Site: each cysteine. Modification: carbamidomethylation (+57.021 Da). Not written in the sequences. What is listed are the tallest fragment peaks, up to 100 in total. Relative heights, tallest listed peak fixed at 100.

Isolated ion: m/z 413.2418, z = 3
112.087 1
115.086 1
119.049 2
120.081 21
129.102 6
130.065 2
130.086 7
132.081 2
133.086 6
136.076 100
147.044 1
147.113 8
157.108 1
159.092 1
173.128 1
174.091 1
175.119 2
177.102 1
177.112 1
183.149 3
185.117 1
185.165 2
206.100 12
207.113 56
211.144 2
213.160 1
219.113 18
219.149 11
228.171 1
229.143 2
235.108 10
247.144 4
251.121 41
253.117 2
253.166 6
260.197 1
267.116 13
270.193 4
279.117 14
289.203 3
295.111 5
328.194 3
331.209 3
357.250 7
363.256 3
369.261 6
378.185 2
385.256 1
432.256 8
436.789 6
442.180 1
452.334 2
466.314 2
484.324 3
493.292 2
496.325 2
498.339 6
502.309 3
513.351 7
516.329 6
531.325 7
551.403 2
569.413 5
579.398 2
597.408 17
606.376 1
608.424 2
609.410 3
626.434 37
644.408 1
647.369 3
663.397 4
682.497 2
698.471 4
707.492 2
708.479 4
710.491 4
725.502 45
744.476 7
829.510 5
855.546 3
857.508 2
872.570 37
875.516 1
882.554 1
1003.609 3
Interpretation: AYMFVLRPIK (0.99)
Mods: none; Elemental formula: C60H96N14O12S; Calculated monoisotopic mass: 1236.7053 Da; Precursor mass error: -1.4 ppm; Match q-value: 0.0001
Annotation:
112.087 R-17 immonium
120.081 F immonium
129.102 y1-18
130.086 y1-17
136.076 Y immonium
147.113 y1
183.149 PI-28 internal
185.165 VL-28 internal
207.113 a2
211.144 PI internal
213.160 VL internal
219.149 FV-28 internal
235.108 b2
247.144 FV internal
251.121 MF-28 internal
260.197 y2
267.116 YM-28 internal
270.193 LR internal
279.117 MF internal
295.111 YM internal
357.250 y3
363.256 y6(2+)
369.261 VLR internal
378.185 MFV internal
436.789 y7(2+)
442.180 YMF internal
466.314 VLRP internal
496.325 y4-17
502.309 y8(2+)
513.351 y4
516.329 FVLR internal
609.410 y5-17
626.434 y5
708.479 y6-17
725.502 y6
855.546 y7-17
872.570 y7
1003.609 y8

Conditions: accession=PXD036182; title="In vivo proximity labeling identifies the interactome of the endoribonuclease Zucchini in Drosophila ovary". Derived from Drosophila melanogaster. Protease: trypsin. The mass spectrometer used was Orbitrap Eclipse, with HCD as the fragmentation method.